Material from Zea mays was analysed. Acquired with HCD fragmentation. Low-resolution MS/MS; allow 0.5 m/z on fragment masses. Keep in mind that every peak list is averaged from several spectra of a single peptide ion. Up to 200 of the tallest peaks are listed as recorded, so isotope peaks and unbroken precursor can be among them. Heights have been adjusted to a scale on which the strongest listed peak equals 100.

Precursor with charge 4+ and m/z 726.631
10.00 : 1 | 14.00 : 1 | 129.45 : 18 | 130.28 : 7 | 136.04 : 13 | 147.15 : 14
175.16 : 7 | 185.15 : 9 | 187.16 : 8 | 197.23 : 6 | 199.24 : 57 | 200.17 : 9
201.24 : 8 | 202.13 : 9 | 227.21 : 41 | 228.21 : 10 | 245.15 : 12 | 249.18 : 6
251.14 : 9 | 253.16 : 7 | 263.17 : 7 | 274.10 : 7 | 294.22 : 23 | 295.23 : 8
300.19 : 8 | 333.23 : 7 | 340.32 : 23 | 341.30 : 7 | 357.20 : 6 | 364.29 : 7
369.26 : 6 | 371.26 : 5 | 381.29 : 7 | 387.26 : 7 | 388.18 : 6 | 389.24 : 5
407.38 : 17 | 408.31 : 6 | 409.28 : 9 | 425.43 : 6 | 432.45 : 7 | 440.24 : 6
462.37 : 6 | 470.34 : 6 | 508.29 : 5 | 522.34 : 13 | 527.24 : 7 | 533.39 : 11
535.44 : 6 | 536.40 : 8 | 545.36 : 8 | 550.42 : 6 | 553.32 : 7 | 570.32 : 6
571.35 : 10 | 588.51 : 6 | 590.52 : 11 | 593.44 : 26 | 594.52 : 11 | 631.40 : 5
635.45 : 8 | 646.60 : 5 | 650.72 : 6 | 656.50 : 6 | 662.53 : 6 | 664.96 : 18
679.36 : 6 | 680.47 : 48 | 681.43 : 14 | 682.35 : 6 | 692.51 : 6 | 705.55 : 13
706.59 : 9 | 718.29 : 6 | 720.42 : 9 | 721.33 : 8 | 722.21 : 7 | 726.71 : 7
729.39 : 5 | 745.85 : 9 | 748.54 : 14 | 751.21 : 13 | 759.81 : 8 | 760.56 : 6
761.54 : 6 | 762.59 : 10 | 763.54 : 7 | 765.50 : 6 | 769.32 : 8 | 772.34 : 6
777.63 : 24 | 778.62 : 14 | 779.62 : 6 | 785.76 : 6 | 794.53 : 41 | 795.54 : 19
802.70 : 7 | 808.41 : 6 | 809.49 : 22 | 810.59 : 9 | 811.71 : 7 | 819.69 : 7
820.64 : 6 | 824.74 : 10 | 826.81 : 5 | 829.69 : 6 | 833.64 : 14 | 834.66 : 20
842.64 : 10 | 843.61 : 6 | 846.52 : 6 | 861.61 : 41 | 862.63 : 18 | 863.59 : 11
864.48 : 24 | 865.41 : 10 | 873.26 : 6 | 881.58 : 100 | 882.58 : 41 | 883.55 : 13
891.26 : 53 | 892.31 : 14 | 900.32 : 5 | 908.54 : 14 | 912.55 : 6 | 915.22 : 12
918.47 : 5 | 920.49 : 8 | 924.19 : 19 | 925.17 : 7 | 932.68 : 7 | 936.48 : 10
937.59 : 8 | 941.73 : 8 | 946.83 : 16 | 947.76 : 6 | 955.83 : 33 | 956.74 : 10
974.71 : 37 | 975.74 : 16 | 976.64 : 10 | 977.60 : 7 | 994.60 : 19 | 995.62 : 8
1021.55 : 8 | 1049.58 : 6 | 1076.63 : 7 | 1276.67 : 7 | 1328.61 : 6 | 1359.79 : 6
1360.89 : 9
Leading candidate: ILLIHDGVIKEEGTFDELSNSGELFK
Probability correct: 0.99
PTMs: none
Explained intensity: 46%
Peak annotations:
mz,ion
881.58,y8
199.24,a2
891.26,b16++
680.47,y6
794.53,y7
227.21,b2
861.61,b8
882.58,y8 isotope
974.71,b9
955.83,b17++
593.44,y5
864.48,y8-NH3
340.32,b3
294.22,y2
994.60,y9
795.54,y7 isotope
862.63,b8 isotope
407.38,y3
975.74,b9 isotope
681.43,y6 isotope
833.64,b15++ or a8
147.15,y1
705.55,b6
751.21,b14-H2O++
594.52,y5 isotope
590.52,b5
865.41,y8-NH3 isotope
824.74,b15-H2O++
762.59,b7
1360.89,b12
995.62,y9 isotope
536.40,y4
408.31,y3 isotope